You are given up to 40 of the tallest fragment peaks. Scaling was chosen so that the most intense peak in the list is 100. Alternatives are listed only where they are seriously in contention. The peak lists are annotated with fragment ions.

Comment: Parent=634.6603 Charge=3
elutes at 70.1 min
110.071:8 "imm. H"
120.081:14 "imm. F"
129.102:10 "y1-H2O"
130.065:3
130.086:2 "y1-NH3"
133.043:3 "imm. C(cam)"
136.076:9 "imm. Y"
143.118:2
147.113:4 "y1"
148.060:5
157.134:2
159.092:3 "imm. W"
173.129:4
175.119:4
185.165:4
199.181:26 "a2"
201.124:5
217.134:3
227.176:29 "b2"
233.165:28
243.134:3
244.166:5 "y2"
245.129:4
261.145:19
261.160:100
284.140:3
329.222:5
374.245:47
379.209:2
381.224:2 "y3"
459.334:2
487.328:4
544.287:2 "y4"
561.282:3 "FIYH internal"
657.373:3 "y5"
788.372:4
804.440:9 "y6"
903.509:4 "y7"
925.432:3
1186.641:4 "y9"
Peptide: IIVDDC[+57.0215]PWVFIYHPK (99%)
Modifications: carbamidomethylation on C6 | Molecular formula: C92H132N20O22S | Calculated mass: 1900.9546 Da | Precursor mass error: +2.4 ppm | Cleavages seen: 9 of 14 | Neutral mass: 1900.959 Da

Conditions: The proteins were cleaved with trypsin. Peptides were fragmented with HCD and the spectra were recorded on Orbitrap Exploris 480.